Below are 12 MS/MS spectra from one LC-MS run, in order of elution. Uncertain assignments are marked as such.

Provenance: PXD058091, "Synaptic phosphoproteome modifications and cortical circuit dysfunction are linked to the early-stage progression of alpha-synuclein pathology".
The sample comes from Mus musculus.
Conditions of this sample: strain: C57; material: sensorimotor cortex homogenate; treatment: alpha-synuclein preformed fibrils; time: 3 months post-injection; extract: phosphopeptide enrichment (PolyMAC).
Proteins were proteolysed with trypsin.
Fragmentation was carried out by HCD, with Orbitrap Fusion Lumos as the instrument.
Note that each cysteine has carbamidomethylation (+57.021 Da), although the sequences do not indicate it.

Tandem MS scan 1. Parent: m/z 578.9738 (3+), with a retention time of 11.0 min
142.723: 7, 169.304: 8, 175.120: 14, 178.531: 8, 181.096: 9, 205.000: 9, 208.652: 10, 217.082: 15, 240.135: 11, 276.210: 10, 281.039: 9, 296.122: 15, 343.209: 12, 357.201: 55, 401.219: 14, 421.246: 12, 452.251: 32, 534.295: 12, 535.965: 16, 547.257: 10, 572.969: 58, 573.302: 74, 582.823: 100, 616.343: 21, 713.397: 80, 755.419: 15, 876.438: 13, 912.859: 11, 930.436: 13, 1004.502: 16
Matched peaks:
y_1 +R	175.120
y_3 +PE	401.219
y_5 +SK	616.343
y_6 +P	713.397
y_6^2	357.201
y_7^2 +K	421.246
y_9^2 +PE	534.295
y_10^2 +P	582.823
b_3-H2O	296.122
b_9-H2O	1004.502
parent-H2O^3	572.969
parent-NH3^3	573.302
int SE	217.082
int EKPP	452.251
Possible sequences:
1. EPSEKPPEKPSKPER (firm)
Monoisotopic mass: 1733.8948 Da
Precursor error: +2.7 ppm
Cleavages seen: 7 of 14
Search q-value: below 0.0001
From protein: Microtubule-associated protein 1A (Map1a, Q9QYR6)
Species: Mus musculus
Residues the ladder does not order: E1-K5, P7-E8, S11-K12, P13-E14

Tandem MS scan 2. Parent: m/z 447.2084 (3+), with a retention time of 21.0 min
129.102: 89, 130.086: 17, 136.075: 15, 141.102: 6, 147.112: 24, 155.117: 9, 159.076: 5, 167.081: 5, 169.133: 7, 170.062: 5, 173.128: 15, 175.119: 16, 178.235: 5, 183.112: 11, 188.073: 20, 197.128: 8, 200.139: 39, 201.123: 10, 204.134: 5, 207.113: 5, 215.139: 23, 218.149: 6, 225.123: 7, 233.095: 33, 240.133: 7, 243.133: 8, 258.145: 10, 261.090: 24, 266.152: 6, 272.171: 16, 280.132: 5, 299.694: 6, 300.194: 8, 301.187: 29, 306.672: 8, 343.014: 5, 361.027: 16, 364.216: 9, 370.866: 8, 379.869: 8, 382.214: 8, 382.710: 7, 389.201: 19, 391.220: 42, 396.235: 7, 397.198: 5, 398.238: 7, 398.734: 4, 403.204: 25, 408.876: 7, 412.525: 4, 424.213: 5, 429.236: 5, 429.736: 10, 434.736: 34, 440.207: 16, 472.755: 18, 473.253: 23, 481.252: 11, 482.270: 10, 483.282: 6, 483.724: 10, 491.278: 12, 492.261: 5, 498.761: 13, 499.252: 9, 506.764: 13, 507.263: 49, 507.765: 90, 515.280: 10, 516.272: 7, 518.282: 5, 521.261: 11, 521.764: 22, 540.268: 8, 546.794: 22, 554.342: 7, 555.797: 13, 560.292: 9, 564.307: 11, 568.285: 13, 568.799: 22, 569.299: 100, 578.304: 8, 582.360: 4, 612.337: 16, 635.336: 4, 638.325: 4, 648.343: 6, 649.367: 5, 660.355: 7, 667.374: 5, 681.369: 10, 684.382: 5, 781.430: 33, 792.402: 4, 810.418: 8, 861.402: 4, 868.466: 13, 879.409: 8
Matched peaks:
y_1 +K	147.112
y_2 +G	204.134
y_3 +P	301.187
y_8	879.409
y_8^2	440.207
y_9^2 +S	483.724
y_10^2 +L	540.268
b_2 +ME	261.090
y_1-H2O	129.102
y_1-NH3	130.086
y_7-H3PO4	684.382
y_8-H3PO4	781.430
y_8-H2O	861.402
y_8-H3PO4^2	391.220
y_9-H3PO4	868.466
y_9-H3PO4^2	434.736
y_10-H3PO4^2	491.278
y_11-H3PO4^2	555.797
a_2	233.095
Possible sequences:
1. MELSPSRAS[Phospho]PGK (good)
2. MELSPS[Phospho]RASPGK (speculative)
Too few site-determining ions to place the modification firmly.
Monoisotopic mass: 1338.6003 Da
Precursor error: +2.3 ppm
Cleavages seen: 6 of 11
From protein: Palmdelphin (Palmd, Q9JHU2)
Species: Mus musculus
Residues the ladder does not order: M1-E2, P5-S9

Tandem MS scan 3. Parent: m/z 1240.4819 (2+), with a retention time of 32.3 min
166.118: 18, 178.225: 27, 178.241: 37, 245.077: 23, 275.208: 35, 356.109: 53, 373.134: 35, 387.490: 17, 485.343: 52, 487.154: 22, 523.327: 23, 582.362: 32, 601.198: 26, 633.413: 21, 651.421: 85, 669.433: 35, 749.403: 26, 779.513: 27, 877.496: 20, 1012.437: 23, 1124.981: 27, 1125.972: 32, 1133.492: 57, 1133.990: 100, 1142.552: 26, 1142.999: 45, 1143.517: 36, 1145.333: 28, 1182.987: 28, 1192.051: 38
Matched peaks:
y_2 +KK	275.208
y_4 +PI	485.343
y_6 +PS[Phospho]	749.403
y_7 +K	877.496
b_3 +QDE	373.134
y_6-H3PO4	651.421
y_7-H3PO4	779.513
b_3-NH3	356.109
b_4-NH3	487.154
b_5-H2O	601.198
Possible sequences:
1. QDEMDES[Phospho]DDDLDDKPS[Phospho]PIKK (good)
Monoisotopic mass: 2478.9387 Da
Precursor error: +4.3 ppm
Cleavages seen: 5 of 19
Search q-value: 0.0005
From protein: Arf-GAP with SH3 domain, ANK repeat and PH domain-containing protein 1 (Asap1, Q9QWY8)
Species: Mus musculus
Residues the ladder does not order: Q1-E3, M4-D13, P15-S16, P17-I18

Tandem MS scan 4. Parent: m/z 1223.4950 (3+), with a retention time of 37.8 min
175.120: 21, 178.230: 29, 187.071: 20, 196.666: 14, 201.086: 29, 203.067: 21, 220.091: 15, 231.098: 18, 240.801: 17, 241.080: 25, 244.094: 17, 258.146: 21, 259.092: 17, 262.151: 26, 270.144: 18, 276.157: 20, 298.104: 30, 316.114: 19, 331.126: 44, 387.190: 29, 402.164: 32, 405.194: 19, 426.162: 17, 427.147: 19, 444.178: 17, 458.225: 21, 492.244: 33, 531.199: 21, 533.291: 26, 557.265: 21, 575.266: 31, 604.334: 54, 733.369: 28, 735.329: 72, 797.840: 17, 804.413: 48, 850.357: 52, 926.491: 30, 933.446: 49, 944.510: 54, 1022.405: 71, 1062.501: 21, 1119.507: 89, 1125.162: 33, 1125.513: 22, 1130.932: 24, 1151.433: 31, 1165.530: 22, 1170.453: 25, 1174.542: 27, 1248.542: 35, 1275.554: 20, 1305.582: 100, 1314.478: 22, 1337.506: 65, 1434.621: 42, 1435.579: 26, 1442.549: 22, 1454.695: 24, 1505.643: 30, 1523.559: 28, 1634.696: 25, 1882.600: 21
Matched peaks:
y_1 +R	175.120
y_2 +S	262.151
y_4 +TE	492.244
y_7 +GGE	735.329
y_8 +D	850.357
y_10 +GD	1022.405
y_11 +E	1151.433
y_13 +GE	1337.506
y_15 +GE	1523.559
y_25^2	1314.478
b_6	575.266
b_9 +LKQ	944.510
b_6-H2O	557.265
b_9-H2O	926.491
int GEG	244.094
int PTA	270.144
int EGE-H2O	298.104
int EGE	316.114
Possible sequences:
1. LSESSALKQPAT[Phospho]PTAAES[Phospho]SEGEGEEGDDGGETESR (speculative)
2. LSESSALKQPAT[Phospho]PTAAESS[Phospho]EGEGEEGDDGGETESR (speculative)
3. LSESSALKQPAT[Phospho]PT[Phospho]AAESSEGEGEEGDDGGETESR (speculative)
Too few site-determining ions to place the modification firmly.

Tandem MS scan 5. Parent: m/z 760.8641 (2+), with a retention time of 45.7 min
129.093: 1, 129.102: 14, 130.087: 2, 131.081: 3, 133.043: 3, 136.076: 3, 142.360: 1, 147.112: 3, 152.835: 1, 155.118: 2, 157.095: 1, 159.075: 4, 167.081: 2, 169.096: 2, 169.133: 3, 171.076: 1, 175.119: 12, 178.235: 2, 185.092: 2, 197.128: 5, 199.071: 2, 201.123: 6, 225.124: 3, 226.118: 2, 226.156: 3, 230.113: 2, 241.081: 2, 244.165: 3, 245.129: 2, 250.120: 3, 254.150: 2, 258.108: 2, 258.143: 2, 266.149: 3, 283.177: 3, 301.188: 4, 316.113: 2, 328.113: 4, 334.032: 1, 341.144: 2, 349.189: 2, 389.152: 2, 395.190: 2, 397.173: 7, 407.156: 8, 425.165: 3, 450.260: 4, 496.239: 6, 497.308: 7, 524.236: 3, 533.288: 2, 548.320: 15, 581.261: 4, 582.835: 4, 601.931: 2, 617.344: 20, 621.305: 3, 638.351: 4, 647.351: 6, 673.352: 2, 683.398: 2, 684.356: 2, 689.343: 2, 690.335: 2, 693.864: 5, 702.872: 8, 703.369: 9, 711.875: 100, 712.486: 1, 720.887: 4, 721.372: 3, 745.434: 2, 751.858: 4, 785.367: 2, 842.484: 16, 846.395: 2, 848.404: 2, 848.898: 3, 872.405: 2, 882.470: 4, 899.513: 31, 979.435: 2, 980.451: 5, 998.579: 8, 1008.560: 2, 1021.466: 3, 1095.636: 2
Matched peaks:
y_1 +R	175.119
y_5	617.344
y_6 +K	745.434
y_7 +P	842.484
y_8 +G	899.513
y_8^2	450.260
y_9 +V	998.579
y_10 +P	1095.636
y_10^2	548.320
y_11-H3PO4^2	582.835
y_12-H3PO4^2	647.351
b_2-H2O	241.081
b_3-H3PO4	328.113
b_4-H3PO4	425.165
b_5-H3PO4	524.236
b_6-H3PO4	581.261
parent-H3PO4^2	711.875
parent-H2O^2	751.858
int VG-CO	129.102
int VG	157.095
int PV-CO	169.133
int PV	197.128
int PK	226.156
int ML	245.129
int PVG	254.150
int GPK	283.177
Possible sequences:
1. [Acetyl]-SES[Phospho]PVGPKPTMLR (firm)
Monoisotopic mass: 1519.7106 Da
Precursor error: +2.0 ppm
Cleavages seen: 7 of 12
From protein: Tensin-3 (Tns3, Q5SSZ5)
Species: Mus musculus
Residues the ladder does not order: S1-S3, P9-L12

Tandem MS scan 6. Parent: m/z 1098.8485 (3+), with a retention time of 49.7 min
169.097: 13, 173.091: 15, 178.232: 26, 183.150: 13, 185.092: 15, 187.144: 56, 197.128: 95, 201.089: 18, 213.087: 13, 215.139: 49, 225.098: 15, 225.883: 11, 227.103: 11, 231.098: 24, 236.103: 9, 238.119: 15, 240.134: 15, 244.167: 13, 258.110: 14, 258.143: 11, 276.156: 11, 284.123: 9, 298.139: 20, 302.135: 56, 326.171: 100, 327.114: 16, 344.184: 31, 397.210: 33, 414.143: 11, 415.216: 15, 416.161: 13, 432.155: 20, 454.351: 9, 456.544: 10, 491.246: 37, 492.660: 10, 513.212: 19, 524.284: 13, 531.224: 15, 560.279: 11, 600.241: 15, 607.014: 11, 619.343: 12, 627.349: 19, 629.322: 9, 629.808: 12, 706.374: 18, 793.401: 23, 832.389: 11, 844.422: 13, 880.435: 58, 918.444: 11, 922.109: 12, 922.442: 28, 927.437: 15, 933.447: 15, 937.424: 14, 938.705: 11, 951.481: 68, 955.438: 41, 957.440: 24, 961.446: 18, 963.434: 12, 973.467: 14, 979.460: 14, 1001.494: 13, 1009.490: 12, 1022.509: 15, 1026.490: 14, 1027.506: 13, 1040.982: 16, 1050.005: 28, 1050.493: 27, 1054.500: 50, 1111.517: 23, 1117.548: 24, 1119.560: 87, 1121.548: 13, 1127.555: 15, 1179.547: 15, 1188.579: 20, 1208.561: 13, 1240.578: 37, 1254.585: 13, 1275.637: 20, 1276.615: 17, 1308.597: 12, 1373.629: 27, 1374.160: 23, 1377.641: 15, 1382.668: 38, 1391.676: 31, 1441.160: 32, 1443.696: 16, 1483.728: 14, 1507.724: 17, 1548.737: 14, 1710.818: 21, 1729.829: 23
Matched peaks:
y_2 +EK	276.156
y_4 +SQ	491.246
y_5 +K	619.343
y_6 +S	706.374
y_7 +S	793.401
y_7^2	397.210
y_8 +S	880.435
y_9 +A	951.481
y_10 +A	1022.509
y_11 +P	1119.560
y_11^2	560.279
y_19^2	963.434
b_2 +LT	215.139
b_3 +E	344.184
b_4 +A	415.216
y_2-H2O	258.143
y_9-H2O	933.447
y_12-H3PO4	1188.579
y_13-H3PO4	1275.637
y_21-H3PO4^2	1026.490
y_28-H3PO4^2	1391.676
b_2-H2O	197.128
b_3-H2O	326.171
b_9-H2O	927.437
b_11-H2O	1127.555
b_15-H2O	1507.724
a_2	187.144
int AP	169.097
int EA-CO	173.091
int PS	185.092
int EA	201.089
int TE-H2O	213.087
int SH	225.098
int TE	231.098
int PAA	240.134
int QE	258.110
int TEA-H2O	284.123
int EAP	298.139
int TEA	302.135
int APSC	416.161
int PSCS	432.155
int PSCSV	531.224
Possible sequences:
1. LTEAPSCSVSISHVGPIADSS[Phospho]PAASSSKSQEK (fair)
2. LTEAPSCSVSISHVGPIADS[Phospho]SPAASSSKSQEK (speculative)
3. LTEAPSCSVSIS[Phospho]HVGPIADSSPAASSSKSQEK (speculative)
Too few site-determining ions to place the modification firmly.
From protein: PHD finger protein 24 (Phf24, Q80TL4)
Species: Mus musculus

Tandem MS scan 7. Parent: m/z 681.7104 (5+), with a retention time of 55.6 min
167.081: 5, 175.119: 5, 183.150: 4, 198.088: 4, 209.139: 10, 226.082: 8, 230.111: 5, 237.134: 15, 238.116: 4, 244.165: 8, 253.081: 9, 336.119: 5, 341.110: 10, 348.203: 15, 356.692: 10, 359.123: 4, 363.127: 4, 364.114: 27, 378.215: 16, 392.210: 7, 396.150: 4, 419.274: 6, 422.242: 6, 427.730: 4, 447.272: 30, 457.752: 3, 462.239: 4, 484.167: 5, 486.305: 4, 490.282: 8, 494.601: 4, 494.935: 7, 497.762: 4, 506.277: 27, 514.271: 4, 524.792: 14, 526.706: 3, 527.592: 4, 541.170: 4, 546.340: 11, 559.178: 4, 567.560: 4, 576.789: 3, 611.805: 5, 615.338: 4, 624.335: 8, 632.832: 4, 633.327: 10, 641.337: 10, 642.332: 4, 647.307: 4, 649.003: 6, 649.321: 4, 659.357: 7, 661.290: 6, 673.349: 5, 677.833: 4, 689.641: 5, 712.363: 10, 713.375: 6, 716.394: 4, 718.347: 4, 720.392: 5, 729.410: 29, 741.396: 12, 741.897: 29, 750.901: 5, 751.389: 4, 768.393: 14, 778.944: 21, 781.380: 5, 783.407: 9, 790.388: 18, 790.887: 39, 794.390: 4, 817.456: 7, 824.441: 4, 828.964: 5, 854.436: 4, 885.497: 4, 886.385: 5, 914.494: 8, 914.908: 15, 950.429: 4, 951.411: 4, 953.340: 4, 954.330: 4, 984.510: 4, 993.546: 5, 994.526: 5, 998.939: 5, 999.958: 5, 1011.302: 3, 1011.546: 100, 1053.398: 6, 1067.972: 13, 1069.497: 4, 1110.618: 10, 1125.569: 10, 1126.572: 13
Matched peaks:
y_1 +R	175.119
y_16^2	886.385
y_17^2 +G	914.908
y_18^2 +A	950.429
y_19^2 +P	998.939
b_7	641.337
b_8 +A	712.363
b_8^2	356.692
b_9 +A	783.407
b_9^2	392.210
b_10 +A	854.436
b_10^2	427.730
b_15^2	661.290
b_2-NH3	237.134
b_11-H3PO4^2	462.239
b_12-H3PO4	994.526
b_12-H3PO4^2	497.762
b_19-H3PO4^2	768.393
Possible sequences:
1. RPAASSAAAAS[Phospho]AAASSPAGGGGEAQELLEHCGVCR (fair)
2. RPAASSAAAASAAASS[Phospho]PAGGGGEAQELLEHCGVCR (speculative)
Too few site-determining ions to place the modification firmly.
From protein: Transcription intermediary factor 1-beta (Trim28, Q62318)
Species: Mus musculus

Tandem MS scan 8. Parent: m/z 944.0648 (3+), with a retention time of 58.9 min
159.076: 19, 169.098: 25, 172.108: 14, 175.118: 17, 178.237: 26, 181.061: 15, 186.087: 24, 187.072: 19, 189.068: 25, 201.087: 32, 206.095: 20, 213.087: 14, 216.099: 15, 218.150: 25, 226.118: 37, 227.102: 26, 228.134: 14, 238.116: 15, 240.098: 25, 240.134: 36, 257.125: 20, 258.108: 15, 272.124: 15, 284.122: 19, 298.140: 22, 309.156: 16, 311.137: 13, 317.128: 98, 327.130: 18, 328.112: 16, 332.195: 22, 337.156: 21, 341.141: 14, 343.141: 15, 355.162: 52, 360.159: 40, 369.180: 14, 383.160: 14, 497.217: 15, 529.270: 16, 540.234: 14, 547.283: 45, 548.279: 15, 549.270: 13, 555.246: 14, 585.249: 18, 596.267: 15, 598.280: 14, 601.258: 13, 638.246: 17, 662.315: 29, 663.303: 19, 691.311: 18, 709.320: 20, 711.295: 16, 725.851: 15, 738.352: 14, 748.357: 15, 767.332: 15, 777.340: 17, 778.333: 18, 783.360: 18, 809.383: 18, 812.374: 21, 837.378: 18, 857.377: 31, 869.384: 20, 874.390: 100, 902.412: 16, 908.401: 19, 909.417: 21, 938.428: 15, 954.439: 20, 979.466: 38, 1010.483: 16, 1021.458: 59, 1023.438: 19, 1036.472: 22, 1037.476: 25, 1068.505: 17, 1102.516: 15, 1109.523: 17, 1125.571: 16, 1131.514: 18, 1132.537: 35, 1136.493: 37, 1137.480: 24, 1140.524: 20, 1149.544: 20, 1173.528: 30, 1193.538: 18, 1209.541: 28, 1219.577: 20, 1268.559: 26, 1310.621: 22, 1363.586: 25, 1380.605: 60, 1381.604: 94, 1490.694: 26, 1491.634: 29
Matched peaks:
y_2 +AK	218.150
y_3 +N	332.195
y_5 +SQ	547.283
y_6 +D	662.315
y_7 +D	777.340
y_8 +P	874.390
y_9 +F	1021.458
y_10 +D	1136.493
y_12 +PF	1380.605
y_16^2	902.412
b_2 +MG	189.068
b_3 +Q	317.128
y_5-H2O	529.270
y_8-NH3	857.377
y_12-NH3	1363.586
y_13-NH3	1491.634
int GQA	257.125
int PDD	328.112
y_12 M+1	1381.604
Possible sequences:
1. MGQAGS[Phospho]TISNSHAQPFDFPDDSQNAK (speculative)
2. MGQAGST[Phospho]ISNSHAQPFDFPDDSQNAK (speculative)
3. MGQAGSTIS[Phospho]NSHAQPFDFPDDSQNAK (speculative)
4. MGQAGSTISNS[Phospho]HAQPFDFPDDSQNAK (speculative)
Too few site-determining ions to place the modification firmly.
From protein: Gap junction alpha-1 protein (Gja1, P23242)
Species: Mus musculus

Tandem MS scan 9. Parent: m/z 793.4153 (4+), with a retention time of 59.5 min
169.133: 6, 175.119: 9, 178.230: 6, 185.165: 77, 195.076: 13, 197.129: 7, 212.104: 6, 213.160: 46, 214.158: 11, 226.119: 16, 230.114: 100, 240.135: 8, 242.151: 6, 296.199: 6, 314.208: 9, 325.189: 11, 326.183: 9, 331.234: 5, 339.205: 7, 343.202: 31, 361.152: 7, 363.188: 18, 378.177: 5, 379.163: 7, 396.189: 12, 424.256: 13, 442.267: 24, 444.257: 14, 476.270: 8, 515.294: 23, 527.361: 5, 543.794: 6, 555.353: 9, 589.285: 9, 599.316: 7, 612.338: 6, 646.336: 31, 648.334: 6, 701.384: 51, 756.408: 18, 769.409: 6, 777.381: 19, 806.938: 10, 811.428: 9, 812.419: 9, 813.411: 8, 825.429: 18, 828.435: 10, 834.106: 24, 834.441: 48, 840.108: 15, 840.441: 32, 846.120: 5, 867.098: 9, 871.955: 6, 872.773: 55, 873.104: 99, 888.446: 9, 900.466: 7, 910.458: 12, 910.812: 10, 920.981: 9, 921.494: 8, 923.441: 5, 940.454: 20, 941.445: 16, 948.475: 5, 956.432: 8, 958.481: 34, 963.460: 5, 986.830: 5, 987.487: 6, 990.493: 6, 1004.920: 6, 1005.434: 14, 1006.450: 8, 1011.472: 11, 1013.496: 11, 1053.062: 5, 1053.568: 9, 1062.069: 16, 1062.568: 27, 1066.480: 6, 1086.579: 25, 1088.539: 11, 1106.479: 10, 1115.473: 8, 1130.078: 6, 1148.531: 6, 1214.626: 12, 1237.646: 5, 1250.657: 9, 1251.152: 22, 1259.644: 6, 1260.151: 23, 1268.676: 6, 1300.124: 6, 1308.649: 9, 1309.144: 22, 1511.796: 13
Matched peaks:
y_3 +SEK	363.188
y_4 +L	476.270
y_6 +PQ	701.384
y_8 +EQ	958.481
y_9 +K	1086.579
y_9^2	543.794
y_10 +Q	1214.626
y_13 +PSL	1511.796
y_13^2	756.408
y_14^2 +T	806.938
y_16^2 +VE	920.981
y_19^2 +PGK	1062.069
y_24^2	1308.649
y_24^3	872.773
y_25^3 +I	910.458
y_27^3 +TQ	986.830
b_2 +VI	213.160
b_3 +T	314.208
b_4 +Q	442.267
b_5 +I	555.353
y_7-H2O	811.428
y_7-NH3	812.419
y_8-NH3	941.445
y_10-NH3^2	599.316
y_19-H2O^2	1053.062
y_19-NH3^2	1053.568
y_24-H3PO4^2	1259.644
y_24-NH3^2	1300.124
b_3-H2O	296.199
b_4-H2O	424.256
a_2	185.165
int GAT-H2O	212.104
int PGA	226.119
int GAT	230.114
int QIP	339.205
int PGKVET	612.338
y_24^3 M+1	873.104
y_19^2 M+1	1062.568
y_24^2 M+1	1309.144
Possible sequences:
1. VITQIPGATS[Phospho]PGKVETPSLQKEQPQLSEK (good)
2. VITQIPGAT[Phospho]SPGKVETPSLQKEQPQLSEK (speculative)
Too few site-determining ions to place the modification firmly.
Monoisotopic mass: 3169.6272 Da
Precursor error: +1.5 ppm
Cleavages seen: 14 of 28
From protein: G protein-regulated inducer of neurite outgrowth 1 (Gprin1, Q3UNH4)
Species: Mus musculus
Residues the ladder does not order: V1-I2, P6-S10, P11-K13, V14-E15, P17-L19, E22-Q23, P24-Q25, S27-K29

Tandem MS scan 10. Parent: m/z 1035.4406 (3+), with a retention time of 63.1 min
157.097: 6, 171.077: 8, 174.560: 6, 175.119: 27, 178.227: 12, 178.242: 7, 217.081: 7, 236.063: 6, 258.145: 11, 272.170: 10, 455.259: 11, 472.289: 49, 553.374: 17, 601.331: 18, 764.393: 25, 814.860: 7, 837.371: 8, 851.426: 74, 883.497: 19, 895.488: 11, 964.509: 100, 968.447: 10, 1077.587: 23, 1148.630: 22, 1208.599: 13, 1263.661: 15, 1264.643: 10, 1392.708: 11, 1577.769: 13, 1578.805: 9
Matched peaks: no ion series assigned
Possible sequences: no reliable match

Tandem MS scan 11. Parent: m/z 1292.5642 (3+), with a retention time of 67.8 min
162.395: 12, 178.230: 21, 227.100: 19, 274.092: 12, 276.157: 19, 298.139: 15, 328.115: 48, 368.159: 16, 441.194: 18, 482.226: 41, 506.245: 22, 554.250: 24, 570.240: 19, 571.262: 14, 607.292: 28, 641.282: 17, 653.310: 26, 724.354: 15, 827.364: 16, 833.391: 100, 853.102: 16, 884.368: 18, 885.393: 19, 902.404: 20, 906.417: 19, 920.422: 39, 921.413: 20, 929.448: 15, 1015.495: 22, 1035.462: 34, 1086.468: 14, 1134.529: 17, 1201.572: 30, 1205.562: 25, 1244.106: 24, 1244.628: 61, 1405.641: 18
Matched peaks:
y_2 +EK	276.157
y_4 +TE	506.245
y_5 +T	607.292
y_7 +PE	833.391
b_5	482.226
b_9	906.417
b_10 +E	1035.462
b_11 +V	1134.529
b_12 +A	1205.562
b_14 +AE	1405.641
y_8-H3PO4	902.404
y_9-H3PO4	1015.495
y_11-H3PO4	1201.572
int PE	227.100
int PDD	328.115
int PDDL	441.194
int PDDLE	570.240
int PPTEEV	653.310
Possible sequences:
1. APSPEPPTEEVAAETNSTPDDLEAQDALS[Phospho]PETTEEK (fair)
2. APSPEPPTEEVAAETNST[Phospho]PDDLEAQDALSPETTEEK (speculative)
Too few site-determining ions to place the modification firmly.
From protein: NCK-interacting protein with SH3 domain (Nckipsd, Q9ESJ4)
Species: Mus musculus

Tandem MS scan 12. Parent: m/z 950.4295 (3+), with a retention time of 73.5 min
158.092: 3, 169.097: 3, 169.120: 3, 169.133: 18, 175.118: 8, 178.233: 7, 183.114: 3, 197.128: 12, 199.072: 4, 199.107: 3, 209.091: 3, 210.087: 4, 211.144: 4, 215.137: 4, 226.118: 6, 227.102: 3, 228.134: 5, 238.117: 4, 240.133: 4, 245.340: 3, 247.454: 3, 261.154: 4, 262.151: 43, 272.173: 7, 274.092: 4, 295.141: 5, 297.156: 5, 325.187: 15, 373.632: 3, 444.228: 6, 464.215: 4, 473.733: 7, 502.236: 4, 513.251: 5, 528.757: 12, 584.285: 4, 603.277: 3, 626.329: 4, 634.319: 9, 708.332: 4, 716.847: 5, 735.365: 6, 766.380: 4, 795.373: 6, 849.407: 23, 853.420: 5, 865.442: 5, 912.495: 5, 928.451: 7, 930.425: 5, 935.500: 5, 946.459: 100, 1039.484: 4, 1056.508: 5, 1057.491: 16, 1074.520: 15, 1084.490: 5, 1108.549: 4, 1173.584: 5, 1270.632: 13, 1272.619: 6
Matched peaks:
y_1 +R	175.118
y_2 +S	262.151
y_4 +SD	464.215
y_6 +GL	634.319
y_7 +T	735.365
y_9 +GG	849.407
y_10 +P	946.459
y_10^2	473.733
y_11 +Q	1074.520
y_12 +V	1173.584
y_13 +P	1270.632
y_1-NH3	158.092
y_10-H2O	928.451
y_11-H2O	1056.508
y_11-NH3	1057.491
y_11-H2O^2	528.757
int PV-CO	169.133
int PV	197.128
int EP-CO	199.107
int EP-H2O	209.091
int QP	226.118
int EP	227.102
int LN	228.134
int PVQ	325.187
Possible sequences:
1. AS[Phospho]SLNFLNKS[Phospho]VEEPVQPGGTGLSDSR (speculative)
2. ASS[Phospho]LNFLNKS[Phospho]VEEPVQPGGTGLSDSR (speculative)
3. AS[Phospho]S[Phospho]LNFLNKSVEEPVQPGGTGLSDSR (speculative)
Too few site-determining ions to place the modification firmly.
From protein: Kinesin light chain (Klc2, Q91YS4)
Species: Mus musculus